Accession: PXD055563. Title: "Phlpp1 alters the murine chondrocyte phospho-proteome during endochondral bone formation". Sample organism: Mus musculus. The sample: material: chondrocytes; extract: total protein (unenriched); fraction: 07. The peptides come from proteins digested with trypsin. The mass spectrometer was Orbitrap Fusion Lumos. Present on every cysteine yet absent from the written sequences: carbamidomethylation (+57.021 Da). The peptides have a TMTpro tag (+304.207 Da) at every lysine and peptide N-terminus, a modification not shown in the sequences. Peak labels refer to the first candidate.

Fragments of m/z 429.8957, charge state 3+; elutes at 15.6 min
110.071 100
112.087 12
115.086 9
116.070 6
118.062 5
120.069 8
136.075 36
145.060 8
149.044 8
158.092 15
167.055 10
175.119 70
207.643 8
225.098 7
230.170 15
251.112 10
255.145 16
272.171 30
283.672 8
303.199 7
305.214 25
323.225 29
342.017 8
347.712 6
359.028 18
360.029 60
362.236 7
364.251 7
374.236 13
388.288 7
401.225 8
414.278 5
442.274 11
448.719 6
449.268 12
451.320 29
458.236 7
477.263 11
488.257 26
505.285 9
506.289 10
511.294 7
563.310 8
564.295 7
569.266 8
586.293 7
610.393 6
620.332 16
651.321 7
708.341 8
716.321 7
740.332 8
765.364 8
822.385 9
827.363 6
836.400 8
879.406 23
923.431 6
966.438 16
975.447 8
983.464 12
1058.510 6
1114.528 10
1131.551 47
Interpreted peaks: 175.119 [y1]; 505.285 [y4]; 448.719 [y9^2]; 449.268 [b2]; 506.289 [b3]; 563.310 [b4]; 620.332 [b5]; 158.092 [y1-17]; 401.225 [y3-17]; 488.257 [y4-17]; 651.321 [y5-17]; 708.341 [y6-17]; 765.364 [y7-17]; 822.385 [y8-17]; 879.406 [y9-17]; 364.251 [a1]; 112.087 [R-17 immonium]; 136.075 [Y immonium]; 305.214 [cleaved tag]
Plausible peptides:
1) SGGGGYSSRR | 0.99
Mods: only the fixed ones
Monoisotopic mass: 1286.6652 Da
Share of listed intensity explained: 33%
Protein: Serine/arginine-rich splicing factor 6 (Srsf6, Q3TWW8)
Protein positions: 86-95
Species: Mus musculus
Neutral mass: 1286.665 Da